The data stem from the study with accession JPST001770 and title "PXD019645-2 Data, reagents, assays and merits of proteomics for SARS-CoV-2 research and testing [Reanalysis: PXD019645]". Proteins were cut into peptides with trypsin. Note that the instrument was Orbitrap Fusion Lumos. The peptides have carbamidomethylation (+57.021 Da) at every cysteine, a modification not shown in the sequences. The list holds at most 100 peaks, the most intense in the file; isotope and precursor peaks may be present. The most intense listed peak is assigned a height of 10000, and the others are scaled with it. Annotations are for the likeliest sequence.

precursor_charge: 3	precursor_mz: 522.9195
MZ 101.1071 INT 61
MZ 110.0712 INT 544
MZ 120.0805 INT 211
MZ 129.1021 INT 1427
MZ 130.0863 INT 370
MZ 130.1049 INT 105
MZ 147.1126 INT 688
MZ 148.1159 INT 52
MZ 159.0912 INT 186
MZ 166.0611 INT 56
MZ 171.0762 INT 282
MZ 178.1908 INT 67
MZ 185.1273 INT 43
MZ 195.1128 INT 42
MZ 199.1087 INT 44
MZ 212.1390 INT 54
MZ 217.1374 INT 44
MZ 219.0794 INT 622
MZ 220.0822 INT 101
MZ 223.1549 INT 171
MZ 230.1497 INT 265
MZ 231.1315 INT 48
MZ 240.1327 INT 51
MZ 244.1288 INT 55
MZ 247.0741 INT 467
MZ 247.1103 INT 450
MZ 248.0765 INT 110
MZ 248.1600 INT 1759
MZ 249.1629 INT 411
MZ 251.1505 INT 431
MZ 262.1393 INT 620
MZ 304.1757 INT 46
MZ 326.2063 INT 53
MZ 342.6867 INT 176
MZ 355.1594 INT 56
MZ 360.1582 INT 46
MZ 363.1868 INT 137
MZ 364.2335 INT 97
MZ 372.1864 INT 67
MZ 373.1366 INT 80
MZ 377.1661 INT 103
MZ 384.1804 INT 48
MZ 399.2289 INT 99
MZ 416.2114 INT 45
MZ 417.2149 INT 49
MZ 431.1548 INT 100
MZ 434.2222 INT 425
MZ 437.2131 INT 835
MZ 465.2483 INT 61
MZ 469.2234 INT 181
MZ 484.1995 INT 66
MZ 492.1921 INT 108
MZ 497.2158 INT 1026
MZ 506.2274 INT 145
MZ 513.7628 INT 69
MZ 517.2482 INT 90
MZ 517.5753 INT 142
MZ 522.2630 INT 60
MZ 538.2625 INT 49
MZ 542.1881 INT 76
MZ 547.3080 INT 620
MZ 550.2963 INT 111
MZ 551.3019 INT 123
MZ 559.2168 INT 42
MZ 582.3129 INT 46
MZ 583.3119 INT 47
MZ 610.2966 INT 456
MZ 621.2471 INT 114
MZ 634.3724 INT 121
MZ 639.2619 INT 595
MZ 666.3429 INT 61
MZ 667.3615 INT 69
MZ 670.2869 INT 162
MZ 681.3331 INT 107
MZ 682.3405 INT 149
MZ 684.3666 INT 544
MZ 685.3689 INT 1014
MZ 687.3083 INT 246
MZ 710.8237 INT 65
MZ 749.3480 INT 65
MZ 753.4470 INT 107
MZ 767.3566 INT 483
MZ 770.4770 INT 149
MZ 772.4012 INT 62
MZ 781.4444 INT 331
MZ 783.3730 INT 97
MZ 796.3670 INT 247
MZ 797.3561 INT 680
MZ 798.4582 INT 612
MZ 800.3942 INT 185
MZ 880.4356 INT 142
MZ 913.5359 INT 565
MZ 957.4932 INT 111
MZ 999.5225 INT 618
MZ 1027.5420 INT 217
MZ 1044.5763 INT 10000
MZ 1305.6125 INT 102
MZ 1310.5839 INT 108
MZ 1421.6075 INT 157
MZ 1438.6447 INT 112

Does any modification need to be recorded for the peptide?
Nope.

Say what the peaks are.
y(1)+ +K = 147.1126 | y(2)+ +D = 262.1393 | y(3)+ +D = 377.1661 | y(4)+ +D = 492.1921 | y(5)+ +F = 639.2619 | y(6)+ +K = 767.3566 | y(6)++ = 384.1804 | y(7)+ +I = 880.4356 | y(10)+ +DEW = 1310.5839 | y(11)+ +Q = 1438.6447 | b(3)+ +KQD = 372.1864 | b(5)+ +EW = 687.3083 | b(6)+ +I = 800.3942 | b(10)+ = 1305.6125 | b(11)++ +D = 710.8237 | y(1)-H2O+ = 129.1021 | y(1)-NH3+ = 130.0863 | y(2)-H2O+ = 244.1288 | y(5)-H2O+ = 621.2471 | y(6)-H2O+ = 749.3480 | y(11)-NH3+ = 1421.6075 | b(2)-NH3+ = 240.1327 | b(2)-H2O++ = 120.0805 | b(3)-NH3+ = 355.1594 | b(4)-NH3+ = 484.1995 | b(5)-NH3+ = 670.2869 | b(6)-NH3+ = 783.3730 | a(1)+ = 101.1071 | a(6)+ = 772.4012 | prec-NH3+++ = 517.2482 | imm. W = 159.0912 | y(1)-H2O+ isotope = 130.1049 | y(1)+ isotope = 148.1159

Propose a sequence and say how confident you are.
KQDEWIKFDDDK, probability 0.99